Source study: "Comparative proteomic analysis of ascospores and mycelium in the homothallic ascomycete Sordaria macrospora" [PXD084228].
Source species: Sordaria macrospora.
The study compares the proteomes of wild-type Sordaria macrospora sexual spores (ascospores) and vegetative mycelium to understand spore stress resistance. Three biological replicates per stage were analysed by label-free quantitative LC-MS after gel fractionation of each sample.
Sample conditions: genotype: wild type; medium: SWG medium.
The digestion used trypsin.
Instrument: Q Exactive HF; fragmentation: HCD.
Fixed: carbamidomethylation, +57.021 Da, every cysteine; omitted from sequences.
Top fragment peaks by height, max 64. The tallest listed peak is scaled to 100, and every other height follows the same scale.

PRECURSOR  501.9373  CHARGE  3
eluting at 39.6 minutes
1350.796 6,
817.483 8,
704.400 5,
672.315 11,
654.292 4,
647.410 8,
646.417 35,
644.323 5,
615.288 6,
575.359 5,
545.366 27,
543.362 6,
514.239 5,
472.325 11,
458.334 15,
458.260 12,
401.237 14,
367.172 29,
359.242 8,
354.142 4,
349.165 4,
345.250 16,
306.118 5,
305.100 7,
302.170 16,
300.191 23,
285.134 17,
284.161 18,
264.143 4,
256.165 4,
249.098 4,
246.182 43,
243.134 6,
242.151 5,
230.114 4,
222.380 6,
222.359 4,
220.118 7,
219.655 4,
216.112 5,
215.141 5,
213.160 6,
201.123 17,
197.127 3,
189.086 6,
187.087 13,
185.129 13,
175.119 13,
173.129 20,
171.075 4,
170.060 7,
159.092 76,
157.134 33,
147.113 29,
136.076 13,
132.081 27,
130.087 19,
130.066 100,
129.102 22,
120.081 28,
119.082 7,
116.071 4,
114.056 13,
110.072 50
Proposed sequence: TQHFTGWTSLVVK
Conf.: 99%
PTMs: none; Explained intensity: 59%; Cleavages seen: 11 of 12; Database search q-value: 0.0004
Peak assignments:
mz,ion
110.072,immonium H
120.081,immonium F
129.102,y1-H2O
130.087,y1-NH3
147.113,y1
159.092,immonium W
171.075,int. TS-H2O
173.129,y3(2+)
189.086,int. TS
201.123,int. SL
213.160,int. LV
230.114,b2
246.182,y2
284.161,int. TSL-H2O
285.134,int. HF
300.191,int. SLV
302.170,int. TSL
345.250,y3
349.165,b3-H2O
367.172,b3
401.237,int. TSLV
458.334,y4
514.239,b4
545.366,y5
615.288,b5
646.417,y6
672.315,b6